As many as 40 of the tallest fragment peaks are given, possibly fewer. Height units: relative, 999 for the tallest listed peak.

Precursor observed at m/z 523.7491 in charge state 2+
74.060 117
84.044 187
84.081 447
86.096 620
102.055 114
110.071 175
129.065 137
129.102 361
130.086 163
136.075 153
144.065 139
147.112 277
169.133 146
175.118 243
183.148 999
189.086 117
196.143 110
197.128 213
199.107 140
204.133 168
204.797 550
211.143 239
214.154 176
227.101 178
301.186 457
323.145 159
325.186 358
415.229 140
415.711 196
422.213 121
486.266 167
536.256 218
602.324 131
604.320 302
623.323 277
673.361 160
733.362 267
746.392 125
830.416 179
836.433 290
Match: DTPEMVQAR, probability 90%
Precursor mass error: -2.5 ppm | Cleavages seen: 4 of 8 | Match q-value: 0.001 | Protein match: Nebulin-related-anchoring protein (Nrap, Q80XB4) | Organism: Mus musculus | Neutral mass: 1045.484 Da
Matched peaks: imm T (74.060), imm E-H2O (84.044), imm E (102.055), y1 (175.118), a2 (189.086), y7^2 (415.711), y5 (604.320), y6 (733.362), y7 (830.416)

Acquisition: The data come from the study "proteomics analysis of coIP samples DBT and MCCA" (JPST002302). Source organism: Mus musculus. Sample details: genotype: wild type; treatment: anti-DBT antibody pull-down. Protein cleavage by trypsin. Setup: Q Exactive, HCD.